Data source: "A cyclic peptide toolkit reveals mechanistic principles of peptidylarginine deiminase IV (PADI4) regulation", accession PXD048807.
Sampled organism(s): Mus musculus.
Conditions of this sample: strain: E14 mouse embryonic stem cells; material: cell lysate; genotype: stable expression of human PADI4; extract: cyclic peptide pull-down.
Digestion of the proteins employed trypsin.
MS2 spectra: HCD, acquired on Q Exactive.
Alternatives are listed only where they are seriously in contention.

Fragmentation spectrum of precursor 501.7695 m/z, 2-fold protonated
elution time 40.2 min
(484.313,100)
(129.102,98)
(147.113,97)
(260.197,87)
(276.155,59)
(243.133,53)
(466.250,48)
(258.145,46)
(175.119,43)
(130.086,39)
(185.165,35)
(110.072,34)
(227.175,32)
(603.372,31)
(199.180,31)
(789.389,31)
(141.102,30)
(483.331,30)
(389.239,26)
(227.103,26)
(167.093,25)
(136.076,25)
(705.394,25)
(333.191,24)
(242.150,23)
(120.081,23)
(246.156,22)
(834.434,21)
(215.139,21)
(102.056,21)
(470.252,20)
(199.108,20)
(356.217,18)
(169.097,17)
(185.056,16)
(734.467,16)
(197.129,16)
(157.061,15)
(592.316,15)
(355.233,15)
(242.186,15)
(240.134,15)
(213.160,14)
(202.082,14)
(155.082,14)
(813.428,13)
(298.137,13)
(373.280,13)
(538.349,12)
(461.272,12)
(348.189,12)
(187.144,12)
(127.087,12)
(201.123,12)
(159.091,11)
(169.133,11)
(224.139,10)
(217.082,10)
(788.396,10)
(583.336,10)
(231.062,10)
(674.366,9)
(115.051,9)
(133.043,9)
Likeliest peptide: APEIMLNSK
Chance of being right: 99%
Elemental formula: C43H75N11O14S
Backbone bonds with an ion: 7 of 8
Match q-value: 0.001
Observed mass: 1001.524 Da
Fragment annotation: 102.056 immonium E, 129.102 y1-H2O, 130.086 y1-NH3, 141.102 a2, 147.113 y1, 169.097 b2, 298.137 b3, 348.189 y3, 461.272 y4, 466.250 y8 2+, 592.316 y5, 705.394 y6, 834.434 y7